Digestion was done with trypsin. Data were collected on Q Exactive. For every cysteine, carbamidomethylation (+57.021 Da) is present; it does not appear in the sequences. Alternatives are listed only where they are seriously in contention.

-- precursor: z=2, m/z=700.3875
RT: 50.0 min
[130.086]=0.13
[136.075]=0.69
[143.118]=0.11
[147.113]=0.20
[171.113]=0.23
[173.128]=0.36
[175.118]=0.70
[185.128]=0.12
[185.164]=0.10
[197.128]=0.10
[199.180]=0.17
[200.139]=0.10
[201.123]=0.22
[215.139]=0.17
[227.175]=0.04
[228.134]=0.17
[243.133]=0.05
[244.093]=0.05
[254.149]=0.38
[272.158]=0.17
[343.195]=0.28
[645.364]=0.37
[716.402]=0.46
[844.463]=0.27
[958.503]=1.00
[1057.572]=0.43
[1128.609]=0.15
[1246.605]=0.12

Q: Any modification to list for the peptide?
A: No modification to report.

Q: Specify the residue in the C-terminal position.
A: That is arginine (R).

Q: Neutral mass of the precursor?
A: The neutral mass is 1398.760 Da, from (m/z − 1.00728) × 2.

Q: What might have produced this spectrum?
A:
- ASLAVNQAGAALSAR (99%)

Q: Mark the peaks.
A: y1 at 175.118 | y7 at 645.364 | y8 at 716.402 | y9 at 844.463 | y10 at 958.503 | y11 at 1057.572 | y12 at 1128.609 | b3 at 272.158 | b4 at 343.195 | b3-18 at 254.149 | internal AV-28 at 143.118 | internal AV at 171.113 | internal SL-28 at 173.128 | internal LA at 185.128 | internal SL at 201.123

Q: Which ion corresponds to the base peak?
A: Identity of m/z 958.503: y10 - the last 10 residues (NQAGAALSAR), charge 1+.